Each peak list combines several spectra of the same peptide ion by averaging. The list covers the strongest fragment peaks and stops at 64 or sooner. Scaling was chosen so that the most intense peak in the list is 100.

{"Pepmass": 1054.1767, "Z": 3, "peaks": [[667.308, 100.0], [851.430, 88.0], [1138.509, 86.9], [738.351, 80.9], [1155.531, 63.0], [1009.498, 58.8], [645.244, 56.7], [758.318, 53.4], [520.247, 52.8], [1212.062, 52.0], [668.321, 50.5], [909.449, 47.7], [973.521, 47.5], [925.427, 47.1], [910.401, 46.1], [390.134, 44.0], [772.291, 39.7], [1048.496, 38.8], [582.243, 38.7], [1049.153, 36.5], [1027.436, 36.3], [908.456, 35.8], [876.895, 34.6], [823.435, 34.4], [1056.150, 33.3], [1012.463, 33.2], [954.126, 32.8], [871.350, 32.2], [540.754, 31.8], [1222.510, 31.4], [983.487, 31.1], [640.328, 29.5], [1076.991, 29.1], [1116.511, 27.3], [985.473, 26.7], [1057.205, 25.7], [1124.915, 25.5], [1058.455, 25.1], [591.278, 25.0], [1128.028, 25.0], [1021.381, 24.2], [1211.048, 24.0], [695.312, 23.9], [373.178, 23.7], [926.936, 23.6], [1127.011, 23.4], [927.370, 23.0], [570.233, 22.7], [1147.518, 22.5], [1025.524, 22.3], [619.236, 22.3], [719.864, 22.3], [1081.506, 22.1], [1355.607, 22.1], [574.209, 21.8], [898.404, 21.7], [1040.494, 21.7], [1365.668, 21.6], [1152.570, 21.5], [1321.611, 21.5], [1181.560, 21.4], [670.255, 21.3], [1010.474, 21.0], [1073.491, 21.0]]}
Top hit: PAGFFFALGTQGGGQEETALTAVSQLTHHGM
Chance of being right: 0.99
Modifications: none
Molecular formula: C140H210N38O44S
Calculated mass: 3159.5084 Da
Stretches of unproven order: P1-F4, Q15-T18, A19-L20, A22-V23, S24-Q25, T27-M31
Fragment annotation: 373.178 b4, 520.247 b5, 540.754 y10++, 582.243 y5, 591.278 y11++, 667.308 b6, 668.321 b6 isotope, 695.312 y6, 738.351 b7, 823.435 a8, 851.430 b8, 908.456 b9, 910.401 y8, 926.936 y17++, 1009.498 b10, 1012.463 y20++, 1048.496 precursor-NH3+++, 1127.011 y22++, 1155.531 y23++, 1181.560 y11, 1212.062 y24++, 1365.668 y13

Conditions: Origin (species): Zea mays. Precursors were fragmented using CID.